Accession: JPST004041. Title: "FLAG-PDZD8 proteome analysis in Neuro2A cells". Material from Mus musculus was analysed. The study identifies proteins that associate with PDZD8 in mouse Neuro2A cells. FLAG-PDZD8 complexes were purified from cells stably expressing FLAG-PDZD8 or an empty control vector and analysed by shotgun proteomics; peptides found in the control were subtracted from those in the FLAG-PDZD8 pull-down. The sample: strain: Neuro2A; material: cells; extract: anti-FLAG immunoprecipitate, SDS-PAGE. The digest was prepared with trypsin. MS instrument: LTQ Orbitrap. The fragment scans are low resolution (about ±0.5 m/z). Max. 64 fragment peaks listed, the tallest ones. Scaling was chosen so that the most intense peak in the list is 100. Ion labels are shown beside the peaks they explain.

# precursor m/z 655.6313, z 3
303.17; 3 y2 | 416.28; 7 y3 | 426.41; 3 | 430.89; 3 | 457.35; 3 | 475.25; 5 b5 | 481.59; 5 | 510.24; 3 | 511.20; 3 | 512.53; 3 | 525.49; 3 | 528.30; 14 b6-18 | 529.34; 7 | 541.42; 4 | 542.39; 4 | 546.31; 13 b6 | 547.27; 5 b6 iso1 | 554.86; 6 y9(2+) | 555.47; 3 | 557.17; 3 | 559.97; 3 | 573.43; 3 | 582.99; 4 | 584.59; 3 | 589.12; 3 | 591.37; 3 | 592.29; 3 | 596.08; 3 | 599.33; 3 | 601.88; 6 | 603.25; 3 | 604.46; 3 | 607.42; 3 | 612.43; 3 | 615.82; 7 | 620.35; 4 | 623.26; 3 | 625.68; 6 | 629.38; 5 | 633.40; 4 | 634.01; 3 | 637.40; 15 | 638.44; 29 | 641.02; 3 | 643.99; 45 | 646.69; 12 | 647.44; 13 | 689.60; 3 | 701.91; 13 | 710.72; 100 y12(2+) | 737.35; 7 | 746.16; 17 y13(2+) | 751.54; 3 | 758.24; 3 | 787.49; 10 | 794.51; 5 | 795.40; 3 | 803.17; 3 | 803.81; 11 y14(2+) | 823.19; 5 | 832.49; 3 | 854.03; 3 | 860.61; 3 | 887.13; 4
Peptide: GSNTDAPDVM[+15.9949]TGNC[+57.0215]LLQR
ID confidence: almost certain
Modified residues: oxidation on M10 and carbamidomethylation on C14; Formula: C77H129N25O31S2; Theoretical neutral mass: 1963.8728 Da; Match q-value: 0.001; Taxon: Mus musculus; Order taken from the database: G1-T4, P7-V9, M10-L15, Q17-R18